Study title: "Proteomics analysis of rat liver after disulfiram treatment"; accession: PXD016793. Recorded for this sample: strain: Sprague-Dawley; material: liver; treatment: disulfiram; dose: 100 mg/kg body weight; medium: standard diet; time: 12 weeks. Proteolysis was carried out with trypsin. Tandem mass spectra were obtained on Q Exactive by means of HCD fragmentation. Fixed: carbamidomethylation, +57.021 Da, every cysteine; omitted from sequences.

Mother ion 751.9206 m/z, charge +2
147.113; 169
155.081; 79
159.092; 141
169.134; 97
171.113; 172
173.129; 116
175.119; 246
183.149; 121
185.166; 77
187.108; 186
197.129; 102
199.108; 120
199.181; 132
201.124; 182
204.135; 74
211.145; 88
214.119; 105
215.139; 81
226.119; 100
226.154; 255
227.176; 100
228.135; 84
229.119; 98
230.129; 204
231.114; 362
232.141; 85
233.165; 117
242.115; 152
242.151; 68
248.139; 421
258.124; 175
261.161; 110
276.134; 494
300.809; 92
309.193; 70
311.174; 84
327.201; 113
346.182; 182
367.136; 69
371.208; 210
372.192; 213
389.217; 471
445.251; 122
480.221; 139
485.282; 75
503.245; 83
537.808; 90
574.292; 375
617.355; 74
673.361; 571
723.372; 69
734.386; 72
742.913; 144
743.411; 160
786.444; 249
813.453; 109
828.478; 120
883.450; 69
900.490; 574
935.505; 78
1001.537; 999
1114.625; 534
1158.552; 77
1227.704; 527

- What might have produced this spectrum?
  QFLLTNLVEVNGR, secure

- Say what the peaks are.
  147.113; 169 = unassigned
155.081; 79 = unassigned
159.092; 141 = unassigned
169.134; 97 = unassigned
171.113; 172 = unassigned
173.129; 116 = unassigned
175.119; 246 = y1+
183.149; 121 = unassigned
185.166; 77 = unassigned
187.108; 186 = unassigned
197.129; 102 = int LT-H2O
199.108; 120 = unassigned
199.181; 132 = int LL-CO
201.124; 182 = int VE-CO
204.135; 74 = unassigned
211.145; 88 = unassigned
214.119; 105 = int VN
215.139; 81 = int LT
226.119; 100 = unassigned
226.154; 255 = unassigned
227.176; 100 = int LL
228.135; 84 = int NL
229.119; 98 = int VE
230.129; 204 = unassigned
231.114; 362 = unassigned
232.141; 85 = y2+
233.165; 117 = int FL-CO
242.115; 152 = unassigned
242.151; 68 = unassigned
248.139; 421 = a2+
258.124; 175 = b2-H2O+
261.161; 110 = int FL
276.134; 494 = b2+
300.809; 92 = unassigned
309.193; 70 = unassigned
311.174; 84 = unassigned
327.201; 113 = int NLV
346.182; 182 = y3+
367.136; 69 = unassigned
371.208; 210 = b3-H2O+
372.192; 213 = b3-NH3+
389.217; 471 = b3+
445.251; 122 = y4+
480.221; 139 = unassigned
485.282; 75 = b4-NH3+
503.245; 83 = unassigned
537.808; 90 = unassigned
574.292; 375 = y5+
617.355; 74 = unassigned
673.361; 571 = y6+
723.372; 69 = unassigned
734.386; 72 = unassigned
742.913; 144 = prec-H2O++
743.411; 160 = prec-NH3++
786.444; 249 = y7+
813.453; 109 = b7-NH3+
828.478; 120 = unassigned
883.450; 69 = y8-NH3+
900.490; 574 = y8+
935.505; 78 = unassigned
1001.537; 999 = y9+
1114.625; 534 = y10+
1158.552; 77 = unassigned
1227.704; 527 = y11+

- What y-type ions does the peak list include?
  y1, y2, y3, y4, y5, y6, y7, y8, y9, y10 and y11.